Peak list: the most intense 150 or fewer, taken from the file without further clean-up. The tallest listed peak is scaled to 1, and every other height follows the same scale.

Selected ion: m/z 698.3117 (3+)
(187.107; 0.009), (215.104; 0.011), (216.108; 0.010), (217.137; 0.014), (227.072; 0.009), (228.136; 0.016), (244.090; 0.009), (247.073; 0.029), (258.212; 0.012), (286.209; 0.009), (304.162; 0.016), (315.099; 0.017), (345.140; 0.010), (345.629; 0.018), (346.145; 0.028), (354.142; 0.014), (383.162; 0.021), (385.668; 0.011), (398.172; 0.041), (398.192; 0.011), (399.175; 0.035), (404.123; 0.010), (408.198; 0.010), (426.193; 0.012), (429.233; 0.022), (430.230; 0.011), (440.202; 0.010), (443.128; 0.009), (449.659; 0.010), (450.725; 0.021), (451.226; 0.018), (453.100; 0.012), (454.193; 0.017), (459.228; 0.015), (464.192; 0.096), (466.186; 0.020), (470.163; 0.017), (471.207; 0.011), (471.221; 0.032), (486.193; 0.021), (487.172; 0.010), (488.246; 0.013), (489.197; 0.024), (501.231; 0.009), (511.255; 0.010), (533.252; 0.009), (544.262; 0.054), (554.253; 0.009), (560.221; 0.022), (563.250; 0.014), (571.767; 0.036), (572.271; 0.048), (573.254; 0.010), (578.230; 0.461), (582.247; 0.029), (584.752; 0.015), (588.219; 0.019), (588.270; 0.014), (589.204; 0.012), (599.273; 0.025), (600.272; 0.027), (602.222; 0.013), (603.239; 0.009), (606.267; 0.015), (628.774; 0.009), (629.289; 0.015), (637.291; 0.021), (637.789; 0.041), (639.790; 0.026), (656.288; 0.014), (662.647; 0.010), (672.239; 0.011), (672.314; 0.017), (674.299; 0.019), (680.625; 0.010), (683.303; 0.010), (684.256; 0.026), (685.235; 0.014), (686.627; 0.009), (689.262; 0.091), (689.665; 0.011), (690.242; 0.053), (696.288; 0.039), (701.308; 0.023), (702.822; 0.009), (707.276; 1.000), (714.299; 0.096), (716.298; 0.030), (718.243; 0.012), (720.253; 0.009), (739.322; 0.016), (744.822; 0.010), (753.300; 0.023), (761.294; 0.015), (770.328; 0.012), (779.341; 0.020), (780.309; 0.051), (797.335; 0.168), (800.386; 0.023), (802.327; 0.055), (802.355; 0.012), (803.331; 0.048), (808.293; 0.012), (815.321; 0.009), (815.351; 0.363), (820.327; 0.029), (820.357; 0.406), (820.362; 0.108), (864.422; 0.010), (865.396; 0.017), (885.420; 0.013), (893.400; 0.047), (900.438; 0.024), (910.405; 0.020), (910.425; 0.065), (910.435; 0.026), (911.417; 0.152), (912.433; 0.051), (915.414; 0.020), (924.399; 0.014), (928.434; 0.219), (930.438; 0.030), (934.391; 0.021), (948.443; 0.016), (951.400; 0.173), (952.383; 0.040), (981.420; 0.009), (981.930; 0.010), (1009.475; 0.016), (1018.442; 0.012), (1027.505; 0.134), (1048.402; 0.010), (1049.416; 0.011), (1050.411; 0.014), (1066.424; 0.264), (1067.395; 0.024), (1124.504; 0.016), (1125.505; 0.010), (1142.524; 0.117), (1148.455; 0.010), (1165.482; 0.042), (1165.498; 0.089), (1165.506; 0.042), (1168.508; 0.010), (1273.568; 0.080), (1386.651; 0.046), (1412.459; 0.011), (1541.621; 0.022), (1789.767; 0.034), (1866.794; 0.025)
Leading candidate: LNGDAQDTIVDMLENC(+57.02)ER
How sure: 0.99
Other contenders: none in contention
Modifications: carbamidomethylation on C16
Chemical formula: C83H137N25O34S2
Theoretical neutral mass: 2091.9201 Da
Mass error: -3.3 ppm
Bond coverage: 13 of 17
Order not shown by the fragments: L1-N2, G3-A5, E17-R18
Ion assignments: y2 (304.162), y3 (464.192), y4 (578.230), y5 (707.276), y5^2 (354.142), y6 (820.362), y7 (951.400), y8 (1066.424), y9 (1165.498), y10^2 (639.790), b2 (228.136), b5 (471.221), b6 (599.273), b7 (714.299), b8 (815.351), b9 (928.434), b10 (1027.505), b11 (1142.524), b12 (1273.568), b13 (1386.651), b16 (1789.767), y4-H2O (560.221), y5-H2O (689.262), y5-NH3 (690.242), y5-H2O^2 (345.140), y5-NH3^2 (345.629), y6-H2O (802.355), y8-H2O (1048.402), y8-NH3 (1049.416), y9-NH3 (1148.455), y12-NH3^2 (739.322), y16-H2O^2 (924.399), y17-H2O^2 (981.420), b4-NH3 (383.162), b5-NH3 (454.193), b6-NH3 (582.247), b7-H2O (696.288), b8-H2O (797.335), b9-H2O (910.425), b9-NH3 (911.417), b10-H2O (1009.475), b11-H2O (1124.504), a9 (900.438), internal VD-CO (187.107), internal VD (215.104), internal QD (244.090), internal DM (247.073), internal VDM (346.145), internal ENC(+57.02) (404.123), internal DTIV (429.233), internal IVDM (459.228), internal DMLE (489.197), y8-NH3 M+1 (1050.411), b11-H2O M+1 (1125.505)

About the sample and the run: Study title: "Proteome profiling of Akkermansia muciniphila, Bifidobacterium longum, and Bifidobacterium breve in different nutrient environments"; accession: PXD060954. organism=Akkermansia muciniphila ATCC BAA-835. The study asks how glycans shape growth and protein expression of Akkermansia muciniphila, Bifidobacterium breve and Bifidobacterium longum in monoculture and pairwise co-culture. Cultures were grown anaerobically for 24 h in BHI base medium alone or with glucose + N-acetylglucosamine, mucin or arabinoxylan, with three biological replicates each, and analysed by label-free proteomics. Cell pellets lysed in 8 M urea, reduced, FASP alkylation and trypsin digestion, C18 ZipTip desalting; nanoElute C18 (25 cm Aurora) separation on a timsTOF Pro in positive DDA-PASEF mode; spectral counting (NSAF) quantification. Sample details: strain: ATCC BAA-835; treatment: monoculture; medium: BHI base medium; material: cell pellet; time: 24 h. Protein digestion was performed with trypsin. What were the spectra measured on? timsTOF Pro.